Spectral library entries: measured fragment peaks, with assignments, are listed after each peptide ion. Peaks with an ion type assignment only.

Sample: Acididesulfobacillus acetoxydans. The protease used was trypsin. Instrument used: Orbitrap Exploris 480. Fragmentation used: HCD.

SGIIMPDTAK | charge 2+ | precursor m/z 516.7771
117.067;4 <a2>,
129.103;17 <y1-H2O>,
130.087;4 <y1-NH3>,
145.062;4 <b2>,
147.113;9 <y1>,
199.182;10 <internal II-CO>,
218.152;6 <y2>,
227.178;5 <internal II>,
230.152;4 <a3>,
258.146;37 <b3>,
314.138;7 <internal PDT>,
319.199;12 <y3>,
371.233;7 <b4>,
385.176;6 <internal PDTA>,
434.230;5 <y4>,
513.271;7 <y5-H2O>,
531.280;100 <y5>,
644.317;6 <y6-H2O>,
662.321;67 <y6>,
775.406;64 <y7>
Estimated confidence: confident, 99%

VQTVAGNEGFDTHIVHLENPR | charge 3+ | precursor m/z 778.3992
110.072;14 <imm. H>,
173.130;19 <internal TV-CO>,
175.120;30 <y1>,
201.125;17 <internal TV>,
211.108;21 <b2-NH3>,
228.135;56 <b2>,
311.173;22 <b3-H2O>,
329.184;30 <b3>,
386.219;11 <y3>,
628.342;21 <y5>,
765.395;48 <y6>,
767.890;19 <y13(2+)>,
772.726;16 <prec-NH3(3+)>,
864.465;36 <y7>,
889.448;13 <y15(2+)>,
917.961;57 <y16(2+)>,
944.453;14 <y17-H2O(2+)>,
944.969;15 <y17-NH3(2+)>,
953.468;100 <y17(2+)>,
977.548;15 <y8>,
1003.001;33 <y18(2+)>,
1003.500;46 <b10>,
1053.534;86 <y19(2+)>
Estimated confidence: confident, 99%

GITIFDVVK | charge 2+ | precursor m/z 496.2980
120.081;13 <imm. F>,
129.103;10 <y1-H2O>,
130.087;5 <y1-NH3>,
143.119;100 <a2>,
147.114;11 <y1>,
171.114;25 <b2>,
187.145;34 <internal IT-CO>,
215.140;10 <internal IT>,
246.183;11 <y2>,
254.151;7 <b3-H2O>,
263.105;5 <internal FD>,
272.162;11 <b3>,
345.253;7 <y3>,
362.171;10 <internal FDV>,
367.236;4 <b4-H2O>,
376.189;5 <internal IFD>,
460.281;9 <y4>,
475.257;4 <internal IFDV>,
477.237;13 <internal TIFD>,
487.293;5 <prec-H2O(2+)>,
607.348;61 <y5>,
720.434;22 <y6>,
728.397;4 <b7-H2O>,
821.482;57 <y7>
Estimated confidence: confident, 99%